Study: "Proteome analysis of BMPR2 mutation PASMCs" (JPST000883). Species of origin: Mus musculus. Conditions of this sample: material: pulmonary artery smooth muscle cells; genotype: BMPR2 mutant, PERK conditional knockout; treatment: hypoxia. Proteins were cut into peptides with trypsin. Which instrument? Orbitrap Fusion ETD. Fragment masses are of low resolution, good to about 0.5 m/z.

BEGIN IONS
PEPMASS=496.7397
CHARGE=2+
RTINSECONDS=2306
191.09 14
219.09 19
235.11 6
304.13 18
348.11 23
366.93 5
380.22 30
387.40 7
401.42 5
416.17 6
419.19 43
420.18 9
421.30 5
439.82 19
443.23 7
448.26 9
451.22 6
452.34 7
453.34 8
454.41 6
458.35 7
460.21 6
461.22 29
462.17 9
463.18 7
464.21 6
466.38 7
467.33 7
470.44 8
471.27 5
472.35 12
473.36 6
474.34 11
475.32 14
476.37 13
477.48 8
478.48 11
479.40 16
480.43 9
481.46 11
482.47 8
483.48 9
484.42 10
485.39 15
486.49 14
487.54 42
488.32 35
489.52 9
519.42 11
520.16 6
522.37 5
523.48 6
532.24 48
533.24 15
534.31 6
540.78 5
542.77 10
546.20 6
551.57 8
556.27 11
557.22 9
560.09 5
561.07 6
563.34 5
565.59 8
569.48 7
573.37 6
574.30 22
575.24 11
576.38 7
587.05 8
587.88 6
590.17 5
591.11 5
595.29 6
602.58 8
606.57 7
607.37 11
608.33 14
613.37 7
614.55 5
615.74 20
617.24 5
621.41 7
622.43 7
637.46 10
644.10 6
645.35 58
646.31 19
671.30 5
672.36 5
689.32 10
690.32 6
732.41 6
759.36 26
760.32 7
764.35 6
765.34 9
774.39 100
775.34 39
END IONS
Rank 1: SMELLDER, probability 99%
Modified residues: none | Chemical formula: C40H69N11O16S | Theoretical neutral mass: 991.4644 Da | Protein: Phospholipid-transporting ATPase ABCA1 (Abca1, P41233) | Position in protein: 523-530
Fragment annotation:
774.39,y6
645.35,y5
532.24,y4
419.19,y3
487.54,precursor-H2O(2+)
775.34,y6 isotope
461.22,b4
348.11,b3
574.30,b5
646.31,y5 isotope
219.09,b2
304.13,y2
533.24,y4 isotope
191.09,a2
575.24,b5 isotope
556.27,b5-H2O
689.32,b6
420.18,y3 isotope
462.17,b4 isotope
443.23,b4-H2O
690.32,b6 isotope
671.30,b6-H2O